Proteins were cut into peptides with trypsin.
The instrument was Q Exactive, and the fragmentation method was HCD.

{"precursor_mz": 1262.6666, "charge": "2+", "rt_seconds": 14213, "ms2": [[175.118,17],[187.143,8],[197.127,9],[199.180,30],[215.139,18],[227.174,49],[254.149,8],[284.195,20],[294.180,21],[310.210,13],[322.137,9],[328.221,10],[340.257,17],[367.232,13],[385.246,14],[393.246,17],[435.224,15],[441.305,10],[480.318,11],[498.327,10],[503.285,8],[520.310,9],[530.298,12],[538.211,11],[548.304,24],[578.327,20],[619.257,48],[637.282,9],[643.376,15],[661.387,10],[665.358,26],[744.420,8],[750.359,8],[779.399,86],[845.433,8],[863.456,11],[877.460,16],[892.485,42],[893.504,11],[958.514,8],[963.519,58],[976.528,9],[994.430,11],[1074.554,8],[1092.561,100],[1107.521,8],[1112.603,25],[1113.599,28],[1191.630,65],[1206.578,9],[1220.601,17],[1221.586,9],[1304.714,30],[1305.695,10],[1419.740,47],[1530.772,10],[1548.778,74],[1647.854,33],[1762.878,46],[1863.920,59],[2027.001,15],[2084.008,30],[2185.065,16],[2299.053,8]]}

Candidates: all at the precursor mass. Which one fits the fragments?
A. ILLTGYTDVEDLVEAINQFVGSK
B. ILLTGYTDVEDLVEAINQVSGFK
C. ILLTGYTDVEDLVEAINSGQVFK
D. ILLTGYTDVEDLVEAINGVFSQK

C.

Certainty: 0.99
Peaks accounted for:
- y2, 294.180
- y3, 393.246
- y5, 578.327
- y6, 665.358
- y7, 779.399
- y8, 892.485
- y9, 963.519
- y10, 1092.561
- y11, 1191.630
- y12, 1304.714
- y13, 1419.740
- y14, 1548.778
- y15, 1647.854
- y16, 1762.878
- y17, 1863.920
- y18, 2027.001
- y19, 2084.008
- y20, 2185.065
- b2, 227.174
- b3, 340.257
- b4, 441.305
- b5, 498.327
- b6, 661.387
- b8, 877.460
- b9, 976.528
- b11, 1220.601
- y10-18, 1074.554
- y14-18, 1530.772
- b5-18, 480.318
- b6-18, 643.376
- b7-18, 744.420
- b9-18, 958.514
- a2, 199.180
- int LT-28, 187.143
- int LT-18, 197.127
- int LT, 215.139
- int LLT-18, 310.210
- int TGY, 322.137
- int LLT, 328.221
- int LTGY, 435.224